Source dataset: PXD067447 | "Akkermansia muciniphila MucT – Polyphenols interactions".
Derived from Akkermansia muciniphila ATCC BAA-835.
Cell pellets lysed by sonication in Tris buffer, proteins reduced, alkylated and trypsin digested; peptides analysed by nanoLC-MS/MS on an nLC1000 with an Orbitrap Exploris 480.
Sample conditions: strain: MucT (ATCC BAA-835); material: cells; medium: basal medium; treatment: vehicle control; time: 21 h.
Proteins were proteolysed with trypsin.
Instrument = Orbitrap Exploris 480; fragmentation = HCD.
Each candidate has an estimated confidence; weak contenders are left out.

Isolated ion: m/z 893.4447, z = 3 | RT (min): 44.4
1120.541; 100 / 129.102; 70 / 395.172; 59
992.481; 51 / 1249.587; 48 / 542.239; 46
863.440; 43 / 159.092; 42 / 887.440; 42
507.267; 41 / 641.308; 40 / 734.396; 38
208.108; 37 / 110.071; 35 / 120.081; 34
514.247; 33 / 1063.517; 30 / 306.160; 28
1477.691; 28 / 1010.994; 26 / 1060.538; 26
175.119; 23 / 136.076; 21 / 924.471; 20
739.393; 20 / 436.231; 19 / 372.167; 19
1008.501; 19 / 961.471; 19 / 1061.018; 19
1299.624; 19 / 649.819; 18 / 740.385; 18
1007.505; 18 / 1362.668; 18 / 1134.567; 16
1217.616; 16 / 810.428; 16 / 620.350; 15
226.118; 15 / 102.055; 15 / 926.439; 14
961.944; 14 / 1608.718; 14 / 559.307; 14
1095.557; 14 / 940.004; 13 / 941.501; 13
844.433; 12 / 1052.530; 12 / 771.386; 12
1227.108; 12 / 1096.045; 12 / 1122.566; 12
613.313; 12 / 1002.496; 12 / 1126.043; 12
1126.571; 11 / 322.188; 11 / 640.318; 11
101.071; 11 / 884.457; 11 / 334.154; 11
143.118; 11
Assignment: QPWFVVANKMDLEGAEENLANFR - 0.99
PTMs: none
Theoretical neutral mass: 2677.2959 Da
Share of listed intensity explained: 69%
Bond coverage: 17 of 22
Protein: GTPase Obg (obg, B2UQ30)
Location: 292-314
Protein's organism: Akkermansia muciniphila
Residues whose order the peaks leave open: Q1-P2, W3-F4, V6-K9
Peak assignments: 101.071 (a1), 102.055 (imm E), 120.081 (imm F), 159.092 (imm W), 175.119 (y1), 208.108 (b2-H2O), 226.118 (b2), 306.160 (int(WF-CO)), 322.188 (y2), 334.154 (int(WF)), 395.172 (b3-NH3), 436.231 (y3), 507.267 (y4), 542.239 (b4-NH3), 620.350 (y5), 640.318 (b5-H2O), 641.308 (b5-NH3), 649.819 (b11-H2O^2), 734.396 (y6), 739.393 (b6-H2O), 740.385 (b6-NH3), 771.386 (b13-NH3^2), 810.428 (b7-H2O), 863.440 (y7), 887.440 (prec-H2O^3), 924.471 (b8-H2O), 992.481 (y8), 1010.994 (y18^2), 1060.538 (y19^2), 1063.517 (y9), 1120.541 (y10), 1227.108 (y21^2), 1249.587 (y11), 1299.624 (b11-NH3), 1362.668 (y12), 1477.691 (y13), 1608.718 (y14)